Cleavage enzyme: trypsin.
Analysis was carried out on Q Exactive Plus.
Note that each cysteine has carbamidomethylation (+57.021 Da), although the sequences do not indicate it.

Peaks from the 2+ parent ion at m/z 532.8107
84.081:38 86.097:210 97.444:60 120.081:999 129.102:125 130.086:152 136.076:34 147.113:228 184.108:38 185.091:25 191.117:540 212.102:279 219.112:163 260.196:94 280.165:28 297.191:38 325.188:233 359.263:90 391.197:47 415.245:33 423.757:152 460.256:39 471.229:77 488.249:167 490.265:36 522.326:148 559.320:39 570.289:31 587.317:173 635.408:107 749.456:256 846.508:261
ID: FAPNIYVLK 99%
Formula: C53H81N11O12 | Mass error: +0.2 ppm
What each peak is: 147.113 y1; 260.196 y2; 359.263 y3; 522.326 y4; 635.408 y5; 749.456 y6; 846.508 y7; 423.757 y7^2+; 219.112 b2; 129.102 y1-H2O; 130.086 y1-NH3; 415.245 y7-NH3^2+; 191.117 a2; 184.108 internal PN-CO; 212.102 internal PN; 325.188 internal PNI; 391.197 internal NIY; 488.249 internal PNIY; 490.265 internal NIYV; 587.317 internal PNIYV; 84.081 imm. K-NH3; 86.097 imm. L/I; 120.081 imm. F; 136.076 imm. Y